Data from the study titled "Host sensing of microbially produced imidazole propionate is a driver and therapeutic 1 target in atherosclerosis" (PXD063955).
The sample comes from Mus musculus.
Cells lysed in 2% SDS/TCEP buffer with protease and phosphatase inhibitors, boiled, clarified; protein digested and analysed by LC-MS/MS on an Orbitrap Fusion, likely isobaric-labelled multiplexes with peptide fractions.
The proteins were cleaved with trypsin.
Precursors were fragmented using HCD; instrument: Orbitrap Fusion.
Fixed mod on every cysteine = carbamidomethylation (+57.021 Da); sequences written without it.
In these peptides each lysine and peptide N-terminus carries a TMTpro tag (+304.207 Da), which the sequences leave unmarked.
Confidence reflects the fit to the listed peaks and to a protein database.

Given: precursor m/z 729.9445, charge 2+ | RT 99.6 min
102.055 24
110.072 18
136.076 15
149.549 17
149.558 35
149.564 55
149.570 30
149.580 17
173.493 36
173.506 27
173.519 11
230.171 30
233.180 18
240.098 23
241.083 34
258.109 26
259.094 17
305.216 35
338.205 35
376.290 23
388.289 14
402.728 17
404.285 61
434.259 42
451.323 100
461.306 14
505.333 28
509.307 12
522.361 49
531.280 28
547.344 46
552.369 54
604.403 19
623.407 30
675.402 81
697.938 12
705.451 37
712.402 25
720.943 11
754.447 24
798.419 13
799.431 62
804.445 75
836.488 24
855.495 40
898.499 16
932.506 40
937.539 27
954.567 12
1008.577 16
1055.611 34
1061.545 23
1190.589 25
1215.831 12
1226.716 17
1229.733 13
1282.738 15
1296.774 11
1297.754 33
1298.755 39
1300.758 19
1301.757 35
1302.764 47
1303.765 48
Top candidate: VTVTMTAK, 0.99
PTMs: only the fixed ones
Chemical formula: C52[13C]14H117N11[15N]4O18S
Calculated monoisotopic mass: 1457.8773 Da
Mass error: -1.9 ppm
Bonds covered: 7 of 7
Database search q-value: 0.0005
Protein's organism: Mus musculus
Specificity: one end was not made by the enzyme
Order taken from the database: none
Marked peaks: 451.32 (y(1)) | 522.36 (y(2)) | 623.41 (y(3)) | 754.45 (y(4)) | 855.50 (y(5)) | 954.57 (y(6)) | 1055.61 (y(7)) | 404.29 (b(1)) | 505.33 (b(2)) | 604.40 (b(3)) | 705.45 (b(4)) | 836.49 (b(5)) | 937.54 (b(6)) | 1008.58 (b(7)) | 376.29 (a(1)) | 720.94 (precursor-H2O^2+) | 305.22 (tag ion)